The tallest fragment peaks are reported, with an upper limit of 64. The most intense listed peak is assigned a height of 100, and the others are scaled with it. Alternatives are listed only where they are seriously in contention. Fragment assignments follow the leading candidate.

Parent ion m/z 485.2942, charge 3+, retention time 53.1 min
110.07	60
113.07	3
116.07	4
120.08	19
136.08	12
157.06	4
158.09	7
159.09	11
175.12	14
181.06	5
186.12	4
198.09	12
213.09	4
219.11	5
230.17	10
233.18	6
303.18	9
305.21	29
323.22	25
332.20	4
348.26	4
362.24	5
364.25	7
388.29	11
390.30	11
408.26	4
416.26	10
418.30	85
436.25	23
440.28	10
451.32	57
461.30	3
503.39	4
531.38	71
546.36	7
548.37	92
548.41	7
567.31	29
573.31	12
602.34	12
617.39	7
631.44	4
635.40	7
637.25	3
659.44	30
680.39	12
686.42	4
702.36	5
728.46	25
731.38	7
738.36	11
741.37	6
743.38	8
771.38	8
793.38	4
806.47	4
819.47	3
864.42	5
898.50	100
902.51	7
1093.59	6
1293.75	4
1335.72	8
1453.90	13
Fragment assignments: 305.21 cleaved tag, 390.30 a1, 418.30 b1, 451.32 y1, 503.39 a2, 531.38 b2, 548.37 y2, 617.39 y3-H2O, 631.44 a3, 635.40 y3, 659.44 b3, 819.47 b4
Best hit: (tmtpro)-LLQC(cam)SPK(tmtpro)
Confidence: 98%
PTMs: a TMTpro tag on the N-terminus, carbamidomethylation on C4 and a TMTpro tag on K7; Monoisotopic mass: 1452.8620 Da; Precursor error: -0.8 ppm; Share of listed intensity explained: 40%; Backbone bonds with an ion: 6 of 6; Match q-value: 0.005; Neutral mass: 1452.861 Da

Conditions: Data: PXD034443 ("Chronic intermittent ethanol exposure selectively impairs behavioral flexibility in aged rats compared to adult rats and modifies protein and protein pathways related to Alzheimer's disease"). The sample analysed here came from Rattus norvegicus. The sample: material: hippocampus; time: young adult (8 weeks old at start); tmt mix: ethanol gavage and water gavage rats; fraction: 17. The protease used was trypsin. For these measurements the instrument was Q Exactive HF.